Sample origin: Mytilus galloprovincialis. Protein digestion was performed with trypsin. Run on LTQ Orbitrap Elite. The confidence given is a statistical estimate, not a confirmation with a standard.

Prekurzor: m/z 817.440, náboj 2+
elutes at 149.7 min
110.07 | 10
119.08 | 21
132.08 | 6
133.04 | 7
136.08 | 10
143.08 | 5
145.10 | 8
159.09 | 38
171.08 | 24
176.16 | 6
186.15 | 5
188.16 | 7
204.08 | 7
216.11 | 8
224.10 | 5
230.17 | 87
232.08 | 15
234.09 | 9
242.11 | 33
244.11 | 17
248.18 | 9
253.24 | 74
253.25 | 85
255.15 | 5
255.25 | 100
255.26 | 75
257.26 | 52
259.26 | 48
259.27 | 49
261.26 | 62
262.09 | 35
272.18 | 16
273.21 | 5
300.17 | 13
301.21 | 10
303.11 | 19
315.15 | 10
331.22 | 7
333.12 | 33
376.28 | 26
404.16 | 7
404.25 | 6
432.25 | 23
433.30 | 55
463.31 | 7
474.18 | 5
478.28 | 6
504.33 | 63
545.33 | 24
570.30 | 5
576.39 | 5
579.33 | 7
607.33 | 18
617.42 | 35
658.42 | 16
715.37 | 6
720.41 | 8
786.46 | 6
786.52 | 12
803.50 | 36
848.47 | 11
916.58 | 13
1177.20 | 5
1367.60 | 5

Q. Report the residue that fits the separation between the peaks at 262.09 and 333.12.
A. gap=71.03; residue=alanine (A); residue mass=71.04

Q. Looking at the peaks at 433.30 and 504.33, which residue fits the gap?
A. Delta = 71.03; match: alanine (A) (residue mass 71.04).

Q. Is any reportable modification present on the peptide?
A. Yes. Modification(s): carbamidomethylation on C2 and a TMT 6/10/11-plex tag on K13.

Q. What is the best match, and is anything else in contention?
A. TC(+57.02)AAAGWIWIAGK(+229.16) - 0.99

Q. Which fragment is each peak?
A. 133.04 imm C(cam), 159.09 imm W, 230.17 cleaved tag, 234.09 a2, 262.09 b2, 303.11 int(C(+57.02)AA), 315.15 int(AGW), 333.12 b3, 376.28 y1, 404.16 b4, 433.30 y2, 504.33 y3, 617.42 y4, 786.46 y5-NH3, 803.50 y5, 916.58 y6

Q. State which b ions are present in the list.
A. b2, b3 and b4.